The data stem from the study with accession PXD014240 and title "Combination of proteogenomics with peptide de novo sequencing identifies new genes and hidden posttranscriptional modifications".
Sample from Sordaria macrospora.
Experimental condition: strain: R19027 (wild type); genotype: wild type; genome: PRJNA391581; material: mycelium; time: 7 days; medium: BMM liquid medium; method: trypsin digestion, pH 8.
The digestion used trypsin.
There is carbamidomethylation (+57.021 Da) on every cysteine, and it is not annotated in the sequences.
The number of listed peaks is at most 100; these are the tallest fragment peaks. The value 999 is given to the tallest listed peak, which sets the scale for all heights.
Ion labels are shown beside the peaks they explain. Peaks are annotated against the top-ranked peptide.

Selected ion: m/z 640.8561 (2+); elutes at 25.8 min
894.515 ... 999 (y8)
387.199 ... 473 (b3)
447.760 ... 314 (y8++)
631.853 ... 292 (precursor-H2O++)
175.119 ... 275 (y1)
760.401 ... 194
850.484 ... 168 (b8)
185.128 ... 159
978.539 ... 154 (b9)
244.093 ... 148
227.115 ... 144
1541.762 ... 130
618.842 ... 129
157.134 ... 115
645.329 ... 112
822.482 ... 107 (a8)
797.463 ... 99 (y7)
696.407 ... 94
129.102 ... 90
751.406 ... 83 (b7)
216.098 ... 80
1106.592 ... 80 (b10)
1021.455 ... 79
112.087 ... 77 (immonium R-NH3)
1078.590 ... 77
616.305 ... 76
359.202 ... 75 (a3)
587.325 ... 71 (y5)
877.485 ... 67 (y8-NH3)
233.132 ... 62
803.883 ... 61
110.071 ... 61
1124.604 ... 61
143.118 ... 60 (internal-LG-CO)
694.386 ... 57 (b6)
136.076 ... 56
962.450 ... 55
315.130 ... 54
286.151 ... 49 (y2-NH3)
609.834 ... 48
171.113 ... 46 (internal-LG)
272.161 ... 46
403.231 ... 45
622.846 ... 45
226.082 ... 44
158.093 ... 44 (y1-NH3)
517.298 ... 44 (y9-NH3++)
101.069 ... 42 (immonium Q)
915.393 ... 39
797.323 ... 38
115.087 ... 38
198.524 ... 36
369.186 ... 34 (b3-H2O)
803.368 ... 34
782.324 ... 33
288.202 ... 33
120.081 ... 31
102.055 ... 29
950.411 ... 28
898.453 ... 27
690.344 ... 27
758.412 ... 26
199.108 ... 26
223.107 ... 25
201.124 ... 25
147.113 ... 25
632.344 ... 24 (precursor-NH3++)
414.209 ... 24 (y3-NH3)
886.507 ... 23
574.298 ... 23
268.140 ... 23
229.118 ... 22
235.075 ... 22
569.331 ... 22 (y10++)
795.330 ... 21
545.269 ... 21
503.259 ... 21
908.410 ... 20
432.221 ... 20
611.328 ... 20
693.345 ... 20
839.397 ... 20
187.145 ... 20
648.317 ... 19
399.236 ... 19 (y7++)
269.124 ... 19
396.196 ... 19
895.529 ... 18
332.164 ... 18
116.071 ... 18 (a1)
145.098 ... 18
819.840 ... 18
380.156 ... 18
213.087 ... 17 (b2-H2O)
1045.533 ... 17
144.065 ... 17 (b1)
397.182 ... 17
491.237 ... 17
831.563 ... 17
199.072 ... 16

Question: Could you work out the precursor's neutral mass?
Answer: 1279.698 Da, found by subtracting 1.00728 from the m/z and multiplying the difference by 2.

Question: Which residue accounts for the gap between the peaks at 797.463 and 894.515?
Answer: For a gap of 97.052, the match is proline (P), with residue mass 97.053.

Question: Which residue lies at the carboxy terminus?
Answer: Arginine [R].

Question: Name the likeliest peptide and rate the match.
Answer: [Acetyl]-TSRPPLGVQQR, probability 99%
Probable co-eluting peptide: NEAPETM[Oxidation]EDKIAAAAADR, 3+, precursor 640.30. Ions: b2 244.093, b3 315.130, y4 432.221, y5 503.259, y7 645.329, y8 758.412, y9 886.507